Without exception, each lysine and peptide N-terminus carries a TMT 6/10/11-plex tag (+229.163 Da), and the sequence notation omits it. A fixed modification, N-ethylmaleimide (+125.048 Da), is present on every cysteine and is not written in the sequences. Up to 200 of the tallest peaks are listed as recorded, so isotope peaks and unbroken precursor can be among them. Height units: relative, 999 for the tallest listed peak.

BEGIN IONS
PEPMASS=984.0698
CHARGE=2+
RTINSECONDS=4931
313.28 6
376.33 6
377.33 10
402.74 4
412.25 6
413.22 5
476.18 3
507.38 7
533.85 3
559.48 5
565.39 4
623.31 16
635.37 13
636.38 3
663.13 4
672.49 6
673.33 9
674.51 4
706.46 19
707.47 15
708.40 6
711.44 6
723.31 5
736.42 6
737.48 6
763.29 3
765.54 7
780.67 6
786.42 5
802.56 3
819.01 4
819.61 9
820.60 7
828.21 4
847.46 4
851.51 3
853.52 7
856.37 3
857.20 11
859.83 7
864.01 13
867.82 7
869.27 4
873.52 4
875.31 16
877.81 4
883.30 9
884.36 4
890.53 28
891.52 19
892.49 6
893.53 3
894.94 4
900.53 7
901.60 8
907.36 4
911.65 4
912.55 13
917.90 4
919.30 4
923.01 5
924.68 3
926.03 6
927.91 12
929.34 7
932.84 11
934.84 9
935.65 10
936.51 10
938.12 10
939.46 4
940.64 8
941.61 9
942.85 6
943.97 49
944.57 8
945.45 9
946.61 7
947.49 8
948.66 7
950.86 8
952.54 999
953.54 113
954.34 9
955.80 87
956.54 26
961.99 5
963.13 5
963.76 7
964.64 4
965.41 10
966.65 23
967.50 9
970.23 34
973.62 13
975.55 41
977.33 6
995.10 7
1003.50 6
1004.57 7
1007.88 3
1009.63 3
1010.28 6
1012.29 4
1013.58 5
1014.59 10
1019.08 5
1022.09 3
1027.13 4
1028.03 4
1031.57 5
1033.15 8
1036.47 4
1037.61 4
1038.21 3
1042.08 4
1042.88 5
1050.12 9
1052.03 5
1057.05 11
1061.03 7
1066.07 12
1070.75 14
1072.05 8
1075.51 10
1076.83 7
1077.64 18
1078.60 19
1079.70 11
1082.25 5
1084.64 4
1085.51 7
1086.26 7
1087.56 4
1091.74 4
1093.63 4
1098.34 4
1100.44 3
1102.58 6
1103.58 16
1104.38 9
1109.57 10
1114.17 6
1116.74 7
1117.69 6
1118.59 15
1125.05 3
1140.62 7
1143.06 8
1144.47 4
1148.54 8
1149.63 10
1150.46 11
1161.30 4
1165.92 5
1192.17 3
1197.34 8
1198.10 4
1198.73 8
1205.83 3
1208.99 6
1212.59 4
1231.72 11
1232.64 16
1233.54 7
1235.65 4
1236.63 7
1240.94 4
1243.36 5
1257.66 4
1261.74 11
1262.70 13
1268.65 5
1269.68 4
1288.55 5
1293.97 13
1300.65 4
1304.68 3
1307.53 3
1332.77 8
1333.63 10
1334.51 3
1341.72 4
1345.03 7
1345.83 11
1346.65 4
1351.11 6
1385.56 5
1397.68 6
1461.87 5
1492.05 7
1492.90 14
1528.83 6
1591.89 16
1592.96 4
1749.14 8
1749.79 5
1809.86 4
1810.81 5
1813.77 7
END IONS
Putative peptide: M[Oxidation]VFINNIALAQMK
ID confidence: 0.90
Lower-ranked matches: none close
Monoisotopic mass: 1966.1150 Da
Intensity explained: 2%
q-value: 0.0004
Source protein: Leucine-rich PPR motif-containing protein, mitochondrial (Lrpprc, Q6PB66)
Residues: 1175-1187
Taxon: Mus musculus
Order taken from the database: M1-I7, A8-K13
Labelled peaks:
890.53,y6
891.52,y6 13C

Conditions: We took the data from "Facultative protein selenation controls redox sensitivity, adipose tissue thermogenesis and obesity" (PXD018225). The biological source of the sample is Mus musculus. Digestion was done with trypsin. Setup: LTQ Orbitrap Velos, CID. Fragment masses are of low resolution, good to about 0.5 m/z.